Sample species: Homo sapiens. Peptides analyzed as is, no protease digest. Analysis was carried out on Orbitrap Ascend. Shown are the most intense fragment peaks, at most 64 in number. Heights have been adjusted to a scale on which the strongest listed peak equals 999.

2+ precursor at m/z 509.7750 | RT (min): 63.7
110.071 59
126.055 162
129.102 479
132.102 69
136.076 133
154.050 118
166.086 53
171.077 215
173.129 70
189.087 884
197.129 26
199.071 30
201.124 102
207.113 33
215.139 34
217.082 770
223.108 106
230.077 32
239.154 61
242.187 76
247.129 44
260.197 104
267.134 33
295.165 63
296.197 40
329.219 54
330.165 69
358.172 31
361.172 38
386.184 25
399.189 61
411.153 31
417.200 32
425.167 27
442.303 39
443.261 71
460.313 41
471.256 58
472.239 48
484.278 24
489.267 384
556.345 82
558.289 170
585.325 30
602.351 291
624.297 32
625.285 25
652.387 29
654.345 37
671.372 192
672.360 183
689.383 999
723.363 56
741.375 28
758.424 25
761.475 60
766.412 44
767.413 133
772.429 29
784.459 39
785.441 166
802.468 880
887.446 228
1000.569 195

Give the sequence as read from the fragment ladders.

For precursor m/z 509.7750 and charge 2+: neutral mass 1017.535 Da.

Here is the y series, read from the C-terminus and starting from water plus a proton (19.018):
y1 132.102: +113.084 = L/I
y2 247.129: +115.027 = D
y3 361.172: +114.043 = N
y4 489.267: +128.095 = K
y5 602.351: +113.084 = L/I
y6 689.383: +87.032 = S
y7 802.468: +113.085 = L/I
The gap from the last y ion to the whole peptide (MH+) is 216.07, which corresponds to a gap that fits C + L/I, or D + T, or E + S (order open)

The b ladder begins at 1.007 (a proton) and is read from the N-terminus:
b2 217.082: +216.075 = a gap that fits C + L/I, or D + T, or E + S (order open)
b3 330.165: +113.083 = L/I
b4 417.200: +87.035 = S
b(n) 887.446: +470.246 = an unread stretch
Spacing between the final b ion and MH+ minus water: 113.09 = L/I

Result: <216.075>LSLKNDL, incomplete where a mass is shown. L is written for L/I.

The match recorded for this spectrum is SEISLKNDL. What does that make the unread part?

The gap of 216.075 is SE, calculated 216.075.
Whole peptide: calculated 1017.534 Da, measured 1017.535.

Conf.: firm
Peak annotations: y1 132.102, int(IS-CO) 173.129, a2 189.087, b2-H2O 199.071, int(IS) 201.124, b2 217.082, int(ND) 230.077, int(LK) 242.187, y2 247.129, int(SLK) 329.219, b3 330.165, int(KND) 358.172, y3 361.172, b4-H2O 399.189, b4 417.200, int(ISLK) 442.303, int(SLKN) 443.261, y4-H2O 471.256, y4-NH3 472.239, y4 489.267, y5-NH3 585.325, y5 602.351, y6-H2O 671.372, y6-NH3 672.360, y6 689.383, y7-H2O 784.459, y7-NH3 785.441, y7 802.468, b8 887.446